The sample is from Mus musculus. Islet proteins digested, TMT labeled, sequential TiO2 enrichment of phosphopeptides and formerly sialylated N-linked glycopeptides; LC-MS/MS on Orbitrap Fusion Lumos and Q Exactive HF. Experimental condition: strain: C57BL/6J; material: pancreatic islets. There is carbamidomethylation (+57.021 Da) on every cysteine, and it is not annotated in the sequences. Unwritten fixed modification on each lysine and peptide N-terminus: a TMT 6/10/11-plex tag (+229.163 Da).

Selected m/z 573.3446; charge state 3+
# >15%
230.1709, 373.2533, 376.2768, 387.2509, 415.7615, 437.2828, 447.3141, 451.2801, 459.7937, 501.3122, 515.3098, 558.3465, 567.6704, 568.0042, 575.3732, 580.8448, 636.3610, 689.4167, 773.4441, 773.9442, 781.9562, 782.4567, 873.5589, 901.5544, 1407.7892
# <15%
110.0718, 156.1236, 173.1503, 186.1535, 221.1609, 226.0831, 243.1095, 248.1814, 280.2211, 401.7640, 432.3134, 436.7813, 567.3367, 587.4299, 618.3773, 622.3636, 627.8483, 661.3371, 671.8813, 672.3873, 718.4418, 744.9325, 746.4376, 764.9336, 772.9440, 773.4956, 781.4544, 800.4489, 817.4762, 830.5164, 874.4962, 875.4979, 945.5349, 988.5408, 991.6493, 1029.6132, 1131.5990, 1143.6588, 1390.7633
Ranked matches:
1) KGEGAQNQAK - leaning
2) KGQ(deam)GAQNQAK - doubtful
The fragments do not clearly separate these candidates.
Measured neutral mass: 1717.012 Da
Fragment assignments for the leading candidate: 376.28: y1+ | 447.31: y2+ | 575.37: y3+ | 689.42: y4+ | 817.48: y5+ | 945.53: y7+ | 1131.60: y9+ | 587.43: b1+ | 773.50: b3+ | 387.25: b3++ | 830.52: b4+ | 415.76: b4++ | 901.55: b5+ | 451.28: b5++ | 1029.61: b6+ | 515.31: b6++ | 1143.66: b7+ | 636.36: b8++ | 671.88: b9++ | 558.35: y3-NH3+ | 672.39: y4-NH3+ | 800.45: y5-NH3+ | 627.85: b8-NH3++ | 873.56: a5+ | 567.34: precursor-H2O+++ | 567.67: precursor-NH3+++ | 243.11: int QN | 230.17: tag ion | 568.00: precursor-NH3+++ M+1